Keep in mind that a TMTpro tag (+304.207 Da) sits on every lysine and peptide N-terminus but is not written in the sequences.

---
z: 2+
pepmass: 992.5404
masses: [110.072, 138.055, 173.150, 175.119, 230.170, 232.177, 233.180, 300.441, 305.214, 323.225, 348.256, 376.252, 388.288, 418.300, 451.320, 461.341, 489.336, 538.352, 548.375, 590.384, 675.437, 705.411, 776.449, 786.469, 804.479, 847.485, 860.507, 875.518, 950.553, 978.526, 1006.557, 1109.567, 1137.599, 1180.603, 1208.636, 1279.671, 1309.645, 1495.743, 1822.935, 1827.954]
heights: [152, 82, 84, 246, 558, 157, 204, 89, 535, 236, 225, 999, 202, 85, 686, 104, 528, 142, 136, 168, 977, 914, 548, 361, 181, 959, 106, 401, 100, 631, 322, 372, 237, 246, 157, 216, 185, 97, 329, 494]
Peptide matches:
- AITDAAMMAEE(-h2o)LK: good, 90%
Chemical formula: C74[13C]14H148N16[15N]4O26S2 | Monoisotopic mass: 1983.0666 Da | Mass error: -0.2 ppm | Explained intensity: 75% | Backbone bonds with an ion: 11 of 12 | Measured neutral mass: 1983.066 Da | Order not fixed by the main ion series: E11-L12
Peaks accounted for: 451.32 = y1+, 675.44 = y3+, 804.48 = y4+, 875.52 = y5+, 1006.56 = y6+, 1137.60 = y7+, 1208.64 = y8+, 1279.67 = y9+, 1495.74 = y11+, 376.25 = b1+, 489.34 = b2+, 590.38 = b3+, 705.41 = b4+, 776.45 = b5+, 847.49 = b6+, 978.53 = b7+, 1109.57 = b8+, 1180.60 = b9+, 1309.65 = b10+, 786.47 = y4-H2O+, 348.26 = a1+, 461.34 = a2+, 305.21 = cleaved tag

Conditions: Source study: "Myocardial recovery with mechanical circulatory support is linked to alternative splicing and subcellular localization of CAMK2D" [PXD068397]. The origin of the sample is Homo sapiens. The study seeks molecular signatures of myocardial recovery (reverse remodeling) after left ventricular assist device support in heart failure. Paired pre- and post-LVAD myocardial samples from responders and non-responders, plus non-failing control hearts, were profiled by RNA-seq and TMT proteomics and phosphoproteomics, with follow-up in rodent cardiomyocytes and engineered heart tissues. The proteins had been digested by trypsin. Acquisition was done on Q Exactive HF-X. The peak lists were processed by MaxQuant, which moves fragments of known charge to their 1+ m/z.